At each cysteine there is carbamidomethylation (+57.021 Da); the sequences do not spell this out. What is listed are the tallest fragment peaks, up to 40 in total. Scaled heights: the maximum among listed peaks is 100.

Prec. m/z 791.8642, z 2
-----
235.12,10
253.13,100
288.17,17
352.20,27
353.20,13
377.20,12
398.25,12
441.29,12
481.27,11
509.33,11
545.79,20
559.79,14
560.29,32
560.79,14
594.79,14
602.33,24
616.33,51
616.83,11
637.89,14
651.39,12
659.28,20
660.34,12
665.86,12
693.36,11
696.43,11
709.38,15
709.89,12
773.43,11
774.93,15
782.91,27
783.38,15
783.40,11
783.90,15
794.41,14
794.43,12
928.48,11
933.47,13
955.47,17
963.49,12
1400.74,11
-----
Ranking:
  FANQLHDEYLVSM[+15.9949]: 60%
Neutral mass: 1581.714 Da
Fragment annotation:
-----
235.12,10 [y2-H2O]
253.13,100 [y2]
288.17,17 [?]
352.20,27 [y3]
353.20,13 [?]
377.20,12 [?]
398.25,12 [?]
441.29,12 [?]
481.27,11 [?]
509.33,11 [?]
545.79,20 [?]
559.79,14 [b9 2+]
560.29,32 [?]
560.79,14 [?]
594.79,14 [?]
602.33,24 [?]
616.33,51 [b10 2+]
616.83,11 [?]
637.89,14 [?]
651.39,12 [?]
659.28,20 [?]
660.34,12 [?]
665.86,12 [b11 2+]
693.36,11 [b6-H2O]
696.43,11 [?]
709.38,15 [b12 2+ or y12-H2O 2+]
709.89,12 [?]
773.43,11 [?]
774.93,15 [?]
782.91,27 [prec-H2O 2+]
783.38,15 [?]
783.40,11 [?]
783.90,15 [?]
794.41,14 [?]
794.43,12 [?]
928.48,11 [?]
933.47,13 [?]
955.47,17 [b8]
963.49,12 [?]
1400.74,11 [b12-NH3]
-----

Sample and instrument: Sample origin: Saccharomyces cerevisiae. The sample: strain: BY4741; material: isolated vacuoles; genotype: wild type; time: stationary phase. The proteins underwent trypsin digestion. Fragment masses are of low resolution, good to about 0.5 m/z.